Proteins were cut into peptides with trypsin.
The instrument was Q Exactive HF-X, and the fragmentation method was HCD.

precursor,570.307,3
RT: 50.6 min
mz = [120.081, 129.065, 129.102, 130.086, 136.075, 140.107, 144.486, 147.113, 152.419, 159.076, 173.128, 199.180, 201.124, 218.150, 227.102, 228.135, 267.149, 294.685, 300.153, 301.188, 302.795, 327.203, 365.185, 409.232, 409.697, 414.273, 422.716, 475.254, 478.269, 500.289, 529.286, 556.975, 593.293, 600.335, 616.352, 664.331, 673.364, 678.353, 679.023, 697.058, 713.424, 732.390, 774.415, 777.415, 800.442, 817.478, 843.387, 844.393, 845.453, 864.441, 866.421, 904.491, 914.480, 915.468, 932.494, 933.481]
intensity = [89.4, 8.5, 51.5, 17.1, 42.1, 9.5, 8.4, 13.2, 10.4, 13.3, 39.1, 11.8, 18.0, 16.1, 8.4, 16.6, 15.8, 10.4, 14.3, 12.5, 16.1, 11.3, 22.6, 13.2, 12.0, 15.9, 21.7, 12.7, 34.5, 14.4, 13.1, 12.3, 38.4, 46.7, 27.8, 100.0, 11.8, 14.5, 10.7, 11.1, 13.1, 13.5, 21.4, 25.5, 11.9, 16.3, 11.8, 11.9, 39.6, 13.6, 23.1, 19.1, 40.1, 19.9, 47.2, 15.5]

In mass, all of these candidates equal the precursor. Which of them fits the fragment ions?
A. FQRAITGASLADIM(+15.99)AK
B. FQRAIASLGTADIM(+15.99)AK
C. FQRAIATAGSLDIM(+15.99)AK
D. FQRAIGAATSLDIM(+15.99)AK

A - FQRAITGASLADIM(+15.99)AK.

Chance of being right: 0.99
Peaks accounted for: 120.081 Imm-F; 129.065 internal GA; 129.102 y1-H2O; 130.086 y1-NH3; 147.113 y1; 159.076 internal TG; 201.124 y2-NH3; 218.150 y2; 300.153 internal LAD; 301.188 y3-CH4SO; 365.185 y3; 414.273 y4-CH4SO; 478.269 y4; 593.293 y5; 600.335 y6-CH4SO; 616.352 b5; 664.331 y6; 774.415 b7; 777.415 y7; 845.453 b8; 864.441 y8; 904.491 a9; 914.480 b9-H2O; 915.468 b9-NH3; 932.494 b9